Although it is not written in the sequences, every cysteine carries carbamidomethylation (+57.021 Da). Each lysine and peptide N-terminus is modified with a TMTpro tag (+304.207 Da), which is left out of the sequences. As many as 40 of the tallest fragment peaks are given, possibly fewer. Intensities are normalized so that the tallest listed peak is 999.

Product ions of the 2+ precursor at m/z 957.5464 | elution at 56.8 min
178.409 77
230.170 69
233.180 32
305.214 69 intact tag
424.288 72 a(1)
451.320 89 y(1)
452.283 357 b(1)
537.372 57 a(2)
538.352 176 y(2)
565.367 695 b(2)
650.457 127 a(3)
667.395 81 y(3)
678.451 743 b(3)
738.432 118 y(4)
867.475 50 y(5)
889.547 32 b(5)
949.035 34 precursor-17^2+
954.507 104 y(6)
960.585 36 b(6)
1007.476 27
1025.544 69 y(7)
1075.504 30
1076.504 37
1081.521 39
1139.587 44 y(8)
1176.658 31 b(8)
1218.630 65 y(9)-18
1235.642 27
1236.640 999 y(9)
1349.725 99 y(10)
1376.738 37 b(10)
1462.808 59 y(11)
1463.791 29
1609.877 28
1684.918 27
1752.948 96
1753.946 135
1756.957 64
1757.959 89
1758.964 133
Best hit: FLIPNASQ(deam)AESK
Probability: 99%
Elemental formula: C74[13C]14H142N16[15N]4O26; Theoretical neutral mass: 1913.0755 Da; Mass error: +1.4 ppm; Matched intensity: 82%; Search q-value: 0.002; Protein's organism: Homo sapiens; Measured neutral mass: 1913.078 Da

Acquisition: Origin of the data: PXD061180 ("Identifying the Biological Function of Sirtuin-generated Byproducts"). Taxonomy: Homo sapiens. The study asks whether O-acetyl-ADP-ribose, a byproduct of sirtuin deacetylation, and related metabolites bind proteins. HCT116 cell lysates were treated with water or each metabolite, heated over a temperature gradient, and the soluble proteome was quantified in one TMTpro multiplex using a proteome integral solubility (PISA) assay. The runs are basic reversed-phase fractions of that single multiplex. The sample: strain: HCT116; material: cell lysate; extract: soluble fraction after 48-58 °C heat gradient; multiplexed treatments: water control, O-acetyl-ADP-ribose, ADP-ribose, nicotinamide, NAD, AMP (1 mM each). Digested with trypsin. Mass spectrometer: Orbitrap Fusion Lumos. Fragmentation method: HCD.